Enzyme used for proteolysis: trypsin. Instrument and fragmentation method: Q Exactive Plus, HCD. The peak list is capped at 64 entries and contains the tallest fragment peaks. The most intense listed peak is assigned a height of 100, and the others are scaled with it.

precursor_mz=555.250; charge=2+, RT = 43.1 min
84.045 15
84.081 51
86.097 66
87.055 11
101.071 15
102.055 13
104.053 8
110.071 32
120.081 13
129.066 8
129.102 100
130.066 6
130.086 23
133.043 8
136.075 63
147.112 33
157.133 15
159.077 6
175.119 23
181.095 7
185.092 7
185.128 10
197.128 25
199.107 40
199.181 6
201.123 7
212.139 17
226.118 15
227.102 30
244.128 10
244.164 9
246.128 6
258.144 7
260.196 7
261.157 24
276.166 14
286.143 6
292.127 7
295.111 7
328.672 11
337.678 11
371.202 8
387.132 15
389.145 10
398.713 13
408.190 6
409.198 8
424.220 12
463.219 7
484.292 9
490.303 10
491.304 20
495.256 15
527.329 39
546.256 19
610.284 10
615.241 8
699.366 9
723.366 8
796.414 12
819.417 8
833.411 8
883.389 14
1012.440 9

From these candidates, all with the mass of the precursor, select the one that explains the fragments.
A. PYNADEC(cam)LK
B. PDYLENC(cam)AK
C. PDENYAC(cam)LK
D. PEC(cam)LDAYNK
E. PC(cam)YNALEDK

PEC(cam)LDAYNK, candidate D.

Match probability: 0.99
Explained peaks:
- Imm-E-H2O, 84.05
- Imm-K-NH3, 84.08
- Imm-L/I, 86.10
- Imm-N, 87.06
- Imm-E, 102.06
- y1-H2O, 129.10
- y1-NH3, 130.09
- Imm-C(cam), 133.04
- Imm-Y, 136.08
- y1, 147.11
- a2, 199.11
- b2, 227.10
- y2-NH3, 244.13
- y2, 261.16
- b3, 387.13
- internal-C(cam)LD, 389.15
- y3, 424.22
- internal-LDAY, 463.22
- y4, 495.26
- y5, 610.28
- b5, 615.24
- y6, 723.37
- y7, 883.39
- y8, 1012.44